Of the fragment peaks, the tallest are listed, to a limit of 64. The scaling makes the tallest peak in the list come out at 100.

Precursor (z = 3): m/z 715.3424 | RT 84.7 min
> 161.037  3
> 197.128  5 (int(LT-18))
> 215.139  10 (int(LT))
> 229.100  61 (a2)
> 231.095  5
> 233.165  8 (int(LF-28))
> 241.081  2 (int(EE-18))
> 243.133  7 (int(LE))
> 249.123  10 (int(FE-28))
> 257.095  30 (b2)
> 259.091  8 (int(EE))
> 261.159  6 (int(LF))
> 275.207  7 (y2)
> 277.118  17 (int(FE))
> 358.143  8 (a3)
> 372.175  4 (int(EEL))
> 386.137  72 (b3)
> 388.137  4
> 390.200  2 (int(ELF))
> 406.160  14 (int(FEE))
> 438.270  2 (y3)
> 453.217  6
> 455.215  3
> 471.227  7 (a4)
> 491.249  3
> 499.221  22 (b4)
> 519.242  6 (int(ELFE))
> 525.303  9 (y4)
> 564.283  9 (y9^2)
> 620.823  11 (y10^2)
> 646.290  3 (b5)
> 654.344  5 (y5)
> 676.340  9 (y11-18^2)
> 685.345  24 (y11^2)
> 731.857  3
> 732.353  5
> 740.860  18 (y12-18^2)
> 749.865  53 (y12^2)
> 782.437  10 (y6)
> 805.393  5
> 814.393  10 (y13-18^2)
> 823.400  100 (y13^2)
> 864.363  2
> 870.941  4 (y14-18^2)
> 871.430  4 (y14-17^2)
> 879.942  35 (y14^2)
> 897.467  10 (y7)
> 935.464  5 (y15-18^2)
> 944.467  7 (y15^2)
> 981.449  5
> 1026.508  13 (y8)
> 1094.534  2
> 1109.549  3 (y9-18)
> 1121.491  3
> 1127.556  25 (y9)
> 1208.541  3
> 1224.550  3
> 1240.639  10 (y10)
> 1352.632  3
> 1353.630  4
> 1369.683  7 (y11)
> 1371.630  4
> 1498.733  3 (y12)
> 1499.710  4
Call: C(pyrocam)LELFEELTEDKESYKK 75%

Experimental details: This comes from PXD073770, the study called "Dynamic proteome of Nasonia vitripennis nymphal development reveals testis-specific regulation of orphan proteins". In terms of species, the sample is from Nasonia vitripennis. Protein cleavage by trypsin. Run on Q Exactive HF.